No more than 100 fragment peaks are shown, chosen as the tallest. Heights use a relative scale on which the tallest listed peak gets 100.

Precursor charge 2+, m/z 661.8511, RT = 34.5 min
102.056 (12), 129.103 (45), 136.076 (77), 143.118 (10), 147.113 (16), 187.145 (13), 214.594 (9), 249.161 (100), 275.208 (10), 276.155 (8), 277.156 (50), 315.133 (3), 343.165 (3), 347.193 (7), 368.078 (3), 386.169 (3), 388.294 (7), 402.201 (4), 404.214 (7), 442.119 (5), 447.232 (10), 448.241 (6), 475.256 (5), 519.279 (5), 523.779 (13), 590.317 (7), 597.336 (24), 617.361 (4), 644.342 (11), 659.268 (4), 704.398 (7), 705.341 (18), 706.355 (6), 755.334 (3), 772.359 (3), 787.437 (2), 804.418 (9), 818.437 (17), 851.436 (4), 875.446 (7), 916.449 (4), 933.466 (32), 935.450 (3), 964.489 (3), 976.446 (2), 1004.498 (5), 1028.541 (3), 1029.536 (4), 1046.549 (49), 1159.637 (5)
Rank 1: YLLDNSNDIKK
Estimated probability: 99%
Formula: C58H95N15O20; Theoretical neutral mass: 1321.6878 Da; Mass error: -0.1 ppm; Backbone bonds with an ion: 9 of 10; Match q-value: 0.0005; Protein: High molecular weight rhoptry protein 2 (RhopH2, C0H571); Organism: Plasmodium falciparum
Fragment assignments: y1-H2O at 129.103 | Imm-Y at 136.076 | y1 at 147.113 | a2 at 249.161 | y2 at 275.208 | b2 at 277.156 | internal-LDN at 343.165 | y3 at 388.294 | y9^2 at 523.779 | y5 at 617.361 | y6 at 704.398 | y7 at 818.437 | y8-NH3 at 916.449 | y8 at 933.466 | y9-H2O at 1028.541 | y9 at 1046.549 | y10 at 1159.637

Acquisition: The material is from Plasmodium falciparum 3D7. Sample details: strain: 3D7. The proteins had been digested by trypsin. MS/MS on Q Exactive HF-X, fragmentation by HCD.